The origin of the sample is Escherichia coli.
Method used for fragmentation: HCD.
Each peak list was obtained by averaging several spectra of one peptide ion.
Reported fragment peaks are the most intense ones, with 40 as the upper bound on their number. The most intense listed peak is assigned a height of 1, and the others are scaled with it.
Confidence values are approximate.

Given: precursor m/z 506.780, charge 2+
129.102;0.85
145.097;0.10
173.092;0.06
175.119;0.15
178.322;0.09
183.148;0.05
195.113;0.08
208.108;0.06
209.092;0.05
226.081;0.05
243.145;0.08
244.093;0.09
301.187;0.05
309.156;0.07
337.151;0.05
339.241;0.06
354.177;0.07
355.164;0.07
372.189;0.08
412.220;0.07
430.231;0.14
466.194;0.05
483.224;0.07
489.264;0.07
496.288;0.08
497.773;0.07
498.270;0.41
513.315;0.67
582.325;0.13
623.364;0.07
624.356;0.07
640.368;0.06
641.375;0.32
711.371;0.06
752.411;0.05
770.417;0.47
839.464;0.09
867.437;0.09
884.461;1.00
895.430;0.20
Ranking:
  KNEQPQIR (0.99)
Chemical formula: C42H73N15O14 | Calculated monoisotopic mass: 1011.5461 Da | Intensity explained: 60% | Protein match: Intermembrane phospholipid transport system binding protein MlaC (mlaC, P0ADV7) | Location: 43-50 | Species: Escherichia coli | Residues whose order the peaks leave open: P5-I7
Fragment assignments: {"y1": 175.119, "int(NE-H2O)": 226.081, "b2": 243.145, "int(NE)": 244.093, "b3-H2O": 354.177, "b3-NH3": 355.164, "b3": 372.189, "b4-NH3": 483.224, "y4-NH3": 496.288, "precursor-H2O 2+": 497.773, "precursor-NH3 2+": 498.270, "y4": 513.315, "y5": 641.375, "y6-H2O": 752.411, "y6": 770.417, "y7-NH3": 867.437, "y7": 884.461}